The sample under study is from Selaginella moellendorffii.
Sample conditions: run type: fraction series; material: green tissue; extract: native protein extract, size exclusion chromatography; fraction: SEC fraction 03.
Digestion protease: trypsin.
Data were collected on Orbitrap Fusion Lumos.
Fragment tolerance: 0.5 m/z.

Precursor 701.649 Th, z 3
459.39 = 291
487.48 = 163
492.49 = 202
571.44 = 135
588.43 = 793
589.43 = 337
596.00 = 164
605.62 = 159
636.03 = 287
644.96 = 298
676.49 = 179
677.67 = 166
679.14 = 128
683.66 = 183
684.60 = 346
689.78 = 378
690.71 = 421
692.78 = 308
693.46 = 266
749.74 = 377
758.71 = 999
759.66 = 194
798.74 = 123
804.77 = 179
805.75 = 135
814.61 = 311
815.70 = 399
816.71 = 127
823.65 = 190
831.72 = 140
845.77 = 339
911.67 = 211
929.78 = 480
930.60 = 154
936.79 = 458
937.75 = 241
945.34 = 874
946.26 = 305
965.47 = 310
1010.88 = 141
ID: DVSIM[Oxidation]HEDESENLENVAR
Certainty: 0.90
Mods: oxidation on M5
Theoretical neutral mass: 2101.9222 Da
Bonds covered: 5 of 17
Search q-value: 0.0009
Protein: Phosphotransferase (SELMODRAFT_269299, D8SWF6)
Residues: 348-365
Species: Selaginella moellendorffii
Assigned peaks: y4 = 459.39, b10-18^2 or y5-17 = 571.44, y5 = 588.43, y5 iso1 = 589.43, b11-18^2 = 636.03, b11^2 = 644.96, b13^2 = 758.71, y7 = 815.70, y7 iso1 = 816.71, b16^2 = 929.78, y16^2 = 945.34